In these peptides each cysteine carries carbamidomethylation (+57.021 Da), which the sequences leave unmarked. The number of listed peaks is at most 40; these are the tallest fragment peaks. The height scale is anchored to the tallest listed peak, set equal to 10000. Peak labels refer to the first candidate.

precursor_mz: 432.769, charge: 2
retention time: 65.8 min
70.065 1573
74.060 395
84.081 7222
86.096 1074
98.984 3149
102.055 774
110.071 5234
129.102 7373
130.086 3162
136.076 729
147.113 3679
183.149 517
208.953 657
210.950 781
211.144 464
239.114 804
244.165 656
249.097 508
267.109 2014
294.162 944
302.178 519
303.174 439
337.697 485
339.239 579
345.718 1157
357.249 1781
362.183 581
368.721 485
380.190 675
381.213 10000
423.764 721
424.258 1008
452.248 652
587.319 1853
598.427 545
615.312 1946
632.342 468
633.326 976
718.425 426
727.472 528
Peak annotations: 147.113 (y1 +K) | 357.249 (y3 +PL) | 598.427 (y5 +IK) | 727.472 (y6 +E) | 267.109 (b2 +HE) | 380.190 (b3 +I) | 303.174 (b5^2+ +KP) | 718.425 (b6 +L) | 129.102 (y1-H2O) | 130.086 (y1-NH3) | 339.239 (y3-H2O) | 249.097 (b2-H2O) | 362.183 (b3-H2O) | 239.114 (a2) | 423.764 (precursor-H2O^2+) | 424.258 (precursor-NH3^2+) | 70.065 (imm(P)) | 84.081 (imm(K-NH3)) | 86.096 (imm(L/I)) | 102.055 (imm(E)) | 110.071 (imm(H))
Peptide: HEIKPLK
Confidence in the match: 99%
Modifications: none | Theoretical neutral mass: 863.5229 Da | Matched intensity: 60% | Measured neutral mass: 863.523 Da | Stretches of unproven order: none

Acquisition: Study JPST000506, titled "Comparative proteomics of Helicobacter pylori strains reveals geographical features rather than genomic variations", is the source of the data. Conditions of this sample: organism: Helicobacter pylori. The digestion used trypsin.